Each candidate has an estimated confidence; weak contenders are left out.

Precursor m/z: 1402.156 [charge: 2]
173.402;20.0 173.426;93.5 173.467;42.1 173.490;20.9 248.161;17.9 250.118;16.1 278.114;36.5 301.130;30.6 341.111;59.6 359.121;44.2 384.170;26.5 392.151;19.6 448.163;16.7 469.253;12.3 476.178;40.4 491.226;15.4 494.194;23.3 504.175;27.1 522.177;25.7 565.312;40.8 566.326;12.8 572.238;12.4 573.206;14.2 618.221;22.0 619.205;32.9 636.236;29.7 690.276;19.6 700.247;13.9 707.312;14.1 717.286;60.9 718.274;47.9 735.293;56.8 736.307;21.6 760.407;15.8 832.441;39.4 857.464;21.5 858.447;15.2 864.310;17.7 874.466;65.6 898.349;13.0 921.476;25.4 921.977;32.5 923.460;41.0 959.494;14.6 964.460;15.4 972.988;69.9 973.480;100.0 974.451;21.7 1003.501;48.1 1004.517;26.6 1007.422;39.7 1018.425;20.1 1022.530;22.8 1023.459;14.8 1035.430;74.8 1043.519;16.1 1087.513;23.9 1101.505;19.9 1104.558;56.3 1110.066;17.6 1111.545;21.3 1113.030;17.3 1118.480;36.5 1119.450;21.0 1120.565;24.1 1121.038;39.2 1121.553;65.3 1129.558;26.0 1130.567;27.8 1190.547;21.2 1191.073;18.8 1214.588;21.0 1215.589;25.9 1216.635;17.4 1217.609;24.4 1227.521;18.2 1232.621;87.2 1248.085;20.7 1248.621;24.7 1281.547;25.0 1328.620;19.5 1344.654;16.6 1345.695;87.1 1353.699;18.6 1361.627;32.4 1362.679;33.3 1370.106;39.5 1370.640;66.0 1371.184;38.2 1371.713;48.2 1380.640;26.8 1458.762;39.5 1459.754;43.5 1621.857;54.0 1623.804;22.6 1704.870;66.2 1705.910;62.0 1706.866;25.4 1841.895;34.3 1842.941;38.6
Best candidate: EDNYNVYHM[+15.9949]YIIQTENRNELTK
Posterior probability: 99%
Calculated monoisotopic mass: 2802.2919 Da | Bonds covered: 14 of 21 | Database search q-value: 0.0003 | Source protein: DegT/DnrJ/EryC1/StrS aminotransferase family protein (degT, D5RFH1) | Location: 313-334 | Organism: Fusobacterium nucleatum | Order not fixed by the main ion series: E1-N3, N16-L20, T21-K22
Assignments:
y2	248.16
y7	874.47
y8	1003.50
y9	1104.56
y10	1232.62
y11	1345.70
y12	1458.76
y13	1621.86
b3	359.12
b4	522.18
b5	636.24
b6	735.29
b7	898.35
b8	1035.43
y7-NH3	857.46
y10-NH3	1215.59
y19-NH3 2+	1214.59
y21-H2O 2+	1328.62
b3-H2O	341.11
b4-H2O	504.18
b5-H2O	618.22
b5-NH3	619.21
b6-H2O	717.29
b6-NH3	718.27
a8	1007.42
internal-YHM[+15.9949]	448.16
internal-NYNV	491.23
y12 isotope	1459.75

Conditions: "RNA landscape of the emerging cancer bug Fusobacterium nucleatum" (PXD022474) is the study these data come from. The origin of the sample is Fusobacterium nucleatum subsp. nucleatum ATCC 23726. Experimental condition: strain: ATCC 23726. Protein cleavage by trypsin. These are HCD spectra acquired on Orbitrap Fusion.